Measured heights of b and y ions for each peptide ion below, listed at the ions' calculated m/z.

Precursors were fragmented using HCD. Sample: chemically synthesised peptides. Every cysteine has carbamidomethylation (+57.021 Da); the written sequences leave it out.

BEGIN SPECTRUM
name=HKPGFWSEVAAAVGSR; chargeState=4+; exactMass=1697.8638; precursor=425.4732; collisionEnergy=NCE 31
m/z,Relative intensity,Annotation
175.119,15,y1
209.624,8,y4++
262.151,5,y2
266.161,8,b2
319.172,100,y3
418.241,58,y4
420.711,3,b7++
485.233,35,b8++
489.278,41,y5
534.767,26,b9++
560.315,26,y6
570.285,23,b10++
605.804,9,b11++
631.352,6,y7
641.322,3,b12++
753.383,3,b6
840.415,1,b7
969.458,6,b8
END SPECTRUM

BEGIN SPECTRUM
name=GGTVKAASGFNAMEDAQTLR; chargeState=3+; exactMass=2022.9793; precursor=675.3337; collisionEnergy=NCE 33
m/z,Relative intensity,Annotation
115.050,1,b2
175.119,18,y1
216.098,9,b3
288.203,4,y2
315.166,4,b4
389.251,16,y3
495.754,9,b11++
514.298,8,b6
517.309,14,y4
531.272,22,b12++
585.336,13,b7
588.346,50,y5
672.367,6,b8
703.373,66,y6
729.389,27,b9
832.416,100,y7
876.457,27,b10
963.456,63,y8
990.500,11,b11
1034.494,17,y9
1061.537,12,b12
END SPECTRUM

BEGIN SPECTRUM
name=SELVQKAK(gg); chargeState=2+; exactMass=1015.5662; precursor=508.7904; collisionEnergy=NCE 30
m/z,Relative intensity,Annotation
217.082,100,b2
261.156,18,y1
330.166,53,b3
332.193,15,y2
344.211,4,y5++
400.753,7,y6++
429.234,9,b4
460.288,32,y3
588.346,59,y4
687.415,65,y5
800.499,37,y6
END SPECTRUM

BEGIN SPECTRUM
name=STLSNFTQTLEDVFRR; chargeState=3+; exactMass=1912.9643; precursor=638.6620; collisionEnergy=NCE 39
m/z,Relative intensity,Annotation
175.119,49,y1
189.087,27,b2
289.182,11,y4++
518.283,12,y8++
577.357,34,y4
582.312,7,y9++
632.836,38,y10++
692.384,14,y5
706.370,27,y11++
763.392,23,y12++
806.908,100,y13++
863.450,38,y14++
934.510,6,y7
END SPECTRUM

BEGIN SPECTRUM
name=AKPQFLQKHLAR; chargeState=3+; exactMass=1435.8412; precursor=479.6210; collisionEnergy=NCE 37
m/z,Relative intensity,Annotation
175.119,47,y1
200.139,26,b2
246.156,30,y2
248.653,30,y4++
312.701,3,y5++
359.240,55,y3
376.730,4,y6++
407.235,1,b7++
433.272,14,y7++
496.299,100,y4
506.806,34,y8++
570.835,13,y9++
619.362,48,y10++
624.394,62,y5
752.453,65,y6
865.537,53,y7
1012.605,82,y8
1140.664,17,y9
END SPECTRUM

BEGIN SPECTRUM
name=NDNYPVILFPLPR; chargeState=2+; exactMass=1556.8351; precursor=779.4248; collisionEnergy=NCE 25
m/z,Relative intensity,Annotation
230.077,17,b2
272.172,4,y2
344.120,23,b3
482.309,16,y4
507.183,30,b4
526.337,8,y9++
607.868,5,y10++
629.377,20,y5
703.305,2,b6
742.461,17,y6
816.389,3,b7
855.545,11,y7
929.473,3,b8
954.614,5,y8
1051.666,100,y9
1076.541,2,b9
1214.730,8,y10
1328.772,3,y11
END SPECTRUM

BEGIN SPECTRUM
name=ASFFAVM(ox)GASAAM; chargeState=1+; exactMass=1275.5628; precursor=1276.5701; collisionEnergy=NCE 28
m/z,Relative intensity,Annotation
306.145,14,b3
453.213,47,b4
524.250,95,b5
623.319,100,b6
654.259,86,y7
753.327,21,y8
770.354,53,b7
827.376,61,b8
898.413,91,b9
985.445,21,b10
1056.482,27,b11
1127.519,36,b12
END SPECTRUM

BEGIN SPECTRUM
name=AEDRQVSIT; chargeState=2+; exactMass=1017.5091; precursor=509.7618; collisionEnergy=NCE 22
m/z,Relative intensity,Annotation
120.066,45,y1
201.087,100,b2
233.150,27,y2
320.182,11,y3
393.691,37,b7++
409.722,24,y7++
450.233,29,b8++
699.342,32,b6
786.374,78,b7
818.437,97,y7
899.458,80,b8
END SPECTRUM

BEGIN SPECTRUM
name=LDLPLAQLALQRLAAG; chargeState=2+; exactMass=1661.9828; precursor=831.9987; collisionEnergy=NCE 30
m/z,Relative intensity,Annotation
218.114,6,y3
229.118,33,b2
342.202,20,b3
439.255,26,b4
487.299,37,y5
552.339,15,b5
615.357,37,y6
623.376,22,b6
661.401,85,y13++
666.904,19,b12++
717.943,21,y14++
728.441,48,y7
751.435,17,b7
799.478,100,y8
864.519,13,b8
912.562,58,y9
935.556,11,b9
1040.621,78,y10
1111.658,72,y11
1224.742,16,y12
1321.795,51,y13
END SPECTRUM